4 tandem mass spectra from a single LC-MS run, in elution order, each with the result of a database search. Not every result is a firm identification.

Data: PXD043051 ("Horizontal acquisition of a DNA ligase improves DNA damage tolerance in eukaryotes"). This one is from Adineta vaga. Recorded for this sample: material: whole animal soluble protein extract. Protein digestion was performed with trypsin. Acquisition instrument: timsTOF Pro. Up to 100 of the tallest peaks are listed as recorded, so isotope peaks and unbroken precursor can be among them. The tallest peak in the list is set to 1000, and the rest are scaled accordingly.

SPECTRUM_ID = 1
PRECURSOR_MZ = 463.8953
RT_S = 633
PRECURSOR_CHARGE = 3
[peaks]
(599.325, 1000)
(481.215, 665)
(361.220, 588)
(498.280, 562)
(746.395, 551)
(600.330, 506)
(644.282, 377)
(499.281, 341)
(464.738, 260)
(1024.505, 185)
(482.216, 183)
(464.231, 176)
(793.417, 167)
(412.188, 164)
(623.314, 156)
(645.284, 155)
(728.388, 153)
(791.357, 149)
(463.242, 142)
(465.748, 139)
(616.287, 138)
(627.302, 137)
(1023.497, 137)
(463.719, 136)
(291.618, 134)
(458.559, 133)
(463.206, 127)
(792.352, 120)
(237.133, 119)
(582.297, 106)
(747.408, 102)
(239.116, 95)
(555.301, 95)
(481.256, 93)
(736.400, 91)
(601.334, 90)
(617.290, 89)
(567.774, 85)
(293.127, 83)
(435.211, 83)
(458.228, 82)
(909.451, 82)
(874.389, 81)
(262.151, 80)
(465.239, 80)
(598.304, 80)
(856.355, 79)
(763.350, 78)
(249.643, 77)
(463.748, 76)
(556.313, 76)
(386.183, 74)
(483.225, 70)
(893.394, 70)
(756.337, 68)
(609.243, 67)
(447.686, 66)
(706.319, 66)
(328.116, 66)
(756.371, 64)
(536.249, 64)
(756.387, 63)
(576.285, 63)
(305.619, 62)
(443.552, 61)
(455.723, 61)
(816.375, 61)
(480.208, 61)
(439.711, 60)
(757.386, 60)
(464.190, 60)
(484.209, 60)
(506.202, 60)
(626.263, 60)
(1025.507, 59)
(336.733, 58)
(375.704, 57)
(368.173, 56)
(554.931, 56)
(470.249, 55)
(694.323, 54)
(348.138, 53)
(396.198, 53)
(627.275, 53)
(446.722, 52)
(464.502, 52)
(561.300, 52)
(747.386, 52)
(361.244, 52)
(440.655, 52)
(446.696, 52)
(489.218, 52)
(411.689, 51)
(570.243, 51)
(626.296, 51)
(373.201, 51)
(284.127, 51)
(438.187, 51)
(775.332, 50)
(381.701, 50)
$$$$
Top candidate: unidentified

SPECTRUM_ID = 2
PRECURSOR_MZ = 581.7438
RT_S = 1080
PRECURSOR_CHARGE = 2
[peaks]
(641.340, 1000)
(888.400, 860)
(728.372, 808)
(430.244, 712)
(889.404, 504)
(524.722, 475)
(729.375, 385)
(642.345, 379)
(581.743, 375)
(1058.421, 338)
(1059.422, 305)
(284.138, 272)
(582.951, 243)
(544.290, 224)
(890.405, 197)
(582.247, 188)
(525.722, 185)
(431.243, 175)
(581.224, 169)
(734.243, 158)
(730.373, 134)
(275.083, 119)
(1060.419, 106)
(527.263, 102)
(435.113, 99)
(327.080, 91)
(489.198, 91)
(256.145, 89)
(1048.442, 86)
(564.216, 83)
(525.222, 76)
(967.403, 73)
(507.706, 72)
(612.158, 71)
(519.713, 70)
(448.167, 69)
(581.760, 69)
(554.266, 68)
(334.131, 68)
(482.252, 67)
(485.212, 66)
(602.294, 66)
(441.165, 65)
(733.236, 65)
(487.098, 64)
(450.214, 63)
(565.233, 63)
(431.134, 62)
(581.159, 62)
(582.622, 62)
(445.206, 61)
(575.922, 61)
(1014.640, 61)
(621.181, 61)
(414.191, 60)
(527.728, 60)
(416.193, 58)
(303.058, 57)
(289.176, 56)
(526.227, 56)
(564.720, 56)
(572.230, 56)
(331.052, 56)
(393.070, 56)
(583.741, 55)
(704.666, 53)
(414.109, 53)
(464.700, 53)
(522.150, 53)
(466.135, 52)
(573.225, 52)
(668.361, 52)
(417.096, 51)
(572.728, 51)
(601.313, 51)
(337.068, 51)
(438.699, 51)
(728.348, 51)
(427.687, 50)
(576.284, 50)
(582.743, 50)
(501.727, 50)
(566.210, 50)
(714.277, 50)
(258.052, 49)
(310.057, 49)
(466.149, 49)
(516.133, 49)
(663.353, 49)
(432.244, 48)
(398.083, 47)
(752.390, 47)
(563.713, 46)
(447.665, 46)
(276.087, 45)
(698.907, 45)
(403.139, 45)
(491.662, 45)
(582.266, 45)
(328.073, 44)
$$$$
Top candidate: unidentified

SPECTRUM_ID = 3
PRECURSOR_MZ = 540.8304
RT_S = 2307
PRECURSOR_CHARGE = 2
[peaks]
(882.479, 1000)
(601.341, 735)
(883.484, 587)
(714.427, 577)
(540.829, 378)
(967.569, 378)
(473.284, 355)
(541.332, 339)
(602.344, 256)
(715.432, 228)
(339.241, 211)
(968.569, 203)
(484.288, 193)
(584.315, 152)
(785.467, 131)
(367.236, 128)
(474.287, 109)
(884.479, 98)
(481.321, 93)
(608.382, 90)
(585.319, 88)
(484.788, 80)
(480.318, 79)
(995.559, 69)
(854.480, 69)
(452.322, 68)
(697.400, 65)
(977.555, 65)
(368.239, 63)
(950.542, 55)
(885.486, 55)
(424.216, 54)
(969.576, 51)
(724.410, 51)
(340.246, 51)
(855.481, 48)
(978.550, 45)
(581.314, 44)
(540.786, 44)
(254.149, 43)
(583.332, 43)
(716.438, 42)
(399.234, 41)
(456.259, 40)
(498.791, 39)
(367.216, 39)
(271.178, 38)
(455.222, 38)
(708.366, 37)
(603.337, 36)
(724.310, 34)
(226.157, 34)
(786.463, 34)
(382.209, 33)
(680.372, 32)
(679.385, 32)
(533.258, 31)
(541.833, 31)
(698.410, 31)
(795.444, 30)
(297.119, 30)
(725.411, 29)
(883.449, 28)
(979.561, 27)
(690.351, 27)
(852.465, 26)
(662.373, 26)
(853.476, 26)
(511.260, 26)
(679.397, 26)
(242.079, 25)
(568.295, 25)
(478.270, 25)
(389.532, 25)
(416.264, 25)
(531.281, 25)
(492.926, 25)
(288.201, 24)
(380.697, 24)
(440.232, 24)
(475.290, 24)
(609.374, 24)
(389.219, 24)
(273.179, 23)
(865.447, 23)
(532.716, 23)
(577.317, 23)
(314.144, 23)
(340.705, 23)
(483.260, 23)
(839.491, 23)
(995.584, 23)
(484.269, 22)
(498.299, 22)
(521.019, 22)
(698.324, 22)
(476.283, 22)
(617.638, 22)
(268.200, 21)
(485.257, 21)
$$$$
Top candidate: IIAS[Dehydrated]LQGQIR (0.90)
Order taken from the database: A3-S4, I9-R10
Annotation: y5 = 601.341, y6 = 714.427, prec²⁺ = 540.829, y9 = 967.569, y4 = 473.284, prec²⁺ isotope = 541.332, y5 isotope = 602.344, y6 isotope = 715.432, a4 = 339.241, y9 isotope = 968.569, y9²⁺ = 484.288, y5-NH3 = 584.315, b4 = 367.236, y4 isotope = 474.287, b6 = 608.382, y5-NH3 isotope = 585.319, y9²⁺ isotope = 484.788, b5 = 480.318, y8 = 854.480, a5 = 452.322, y6-NH3 = 697.400, b4 isotope = 368.239, y9-NH3 = 950.542, y9 2nd isotope = 969.576, a4 isotope = 340.246, y8 isotope = 855.481, int IAS[Dehydrated] = 254.149, y6 2nd isotope = 716.438, y3-NH3 = 399.234, y4-NH3 = 456.259, y2-NH3 = 271.178, int AS[Dehydrated]LQ = 382.209, prec²⁺ 2nd isotope = 541.833, y3 = 416.264, y2 = 288.201, y4 2nd isotope = 475.290, int QGQ = 314.144

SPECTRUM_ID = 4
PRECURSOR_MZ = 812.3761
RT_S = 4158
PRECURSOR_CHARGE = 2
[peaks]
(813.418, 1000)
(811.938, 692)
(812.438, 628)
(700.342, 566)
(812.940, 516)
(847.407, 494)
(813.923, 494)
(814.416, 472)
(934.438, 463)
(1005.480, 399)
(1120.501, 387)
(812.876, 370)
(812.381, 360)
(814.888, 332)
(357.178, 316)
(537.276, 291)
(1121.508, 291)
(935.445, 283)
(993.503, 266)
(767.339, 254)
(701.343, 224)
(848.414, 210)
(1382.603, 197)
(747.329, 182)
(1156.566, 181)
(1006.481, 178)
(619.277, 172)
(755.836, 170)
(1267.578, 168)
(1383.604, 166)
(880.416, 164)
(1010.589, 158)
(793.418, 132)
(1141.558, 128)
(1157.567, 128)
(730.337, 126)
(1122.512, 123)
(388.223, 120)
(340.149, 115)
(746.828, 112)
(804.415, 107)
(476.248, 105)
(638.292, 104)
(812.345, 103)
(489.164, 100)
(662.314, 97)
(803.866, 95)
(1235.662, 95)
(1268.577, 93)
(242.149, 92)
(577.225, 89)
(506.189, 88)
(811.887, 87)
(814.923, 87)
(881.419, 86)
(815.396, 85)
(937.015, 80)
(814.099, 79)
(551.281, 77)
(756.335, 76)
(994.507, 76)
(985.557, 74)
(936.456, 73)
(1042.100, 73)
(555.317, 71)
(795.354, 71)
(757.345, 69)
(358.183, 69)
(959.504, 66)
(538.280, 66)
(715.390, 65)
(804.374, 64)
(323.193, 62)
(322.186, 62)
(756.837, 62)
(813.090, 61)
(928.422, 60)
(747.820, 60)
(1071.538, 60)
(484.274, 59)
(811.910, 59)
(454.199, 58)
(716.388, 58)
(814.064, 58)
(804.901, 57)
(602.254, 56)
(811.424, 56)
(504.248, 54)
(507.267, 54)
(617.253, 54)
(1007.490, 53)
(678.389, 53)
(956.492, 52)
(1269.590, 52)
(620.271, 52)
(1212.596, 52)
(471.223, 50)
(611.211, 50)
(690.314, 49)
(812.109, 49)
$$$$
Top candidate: no confident match